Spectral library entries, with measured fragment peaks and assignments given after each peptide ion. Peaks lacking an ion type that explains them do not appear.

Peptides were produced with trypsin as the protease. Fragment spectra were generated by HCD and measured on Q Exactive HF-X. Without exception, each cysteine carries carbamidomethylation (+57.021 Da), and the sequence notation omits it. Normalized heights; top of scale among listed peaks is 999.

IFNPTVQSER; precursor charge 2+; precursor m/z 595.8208
101.073	53	imm. Q
120.083	459	imm. F
173.131	183	int TV-CO
175.122	130	y1
183.115	66	int TV-H2O
201.126	215	int TV
233.168	626	a2
261.163	369	b2
262.122	167	int FN
375.208	116	b3
391.200	75	y3
408.720	312	y7²⁺
456.738	54	y8-H2O²⁺
465.744	65	y8²⁺
519.261	151	y4
618.332	135	y5
719.381	126	y6
816.432	999	y7
930.478	514	y8
1077.542	100	y9
Estimated probability: 0.99

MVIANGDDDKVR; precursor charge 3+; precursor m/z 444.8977
104.055	290	imm. M
157.136	261	int IA-CO
175.122	149	y1
185.131	223	int IA
185.168	309	int VI-CO
186.089	76	int AN
203.124	999	a2
213.163	132	int VI
231.120	271	b2
402.289	76	y3
402.702	132	y7²⁺
451.210	91	y8-NH3²⁺
459.725	307	y8²⁺
486.731	118	y9-NH3²⁺
495.243	360	y9²⁺
517.316	87	y4
551.787	258	y10²⁺
632.344	97	y5
804.396	178	y7
918.439	239	y8
989.479	227	y9
Estimated probability: 0.99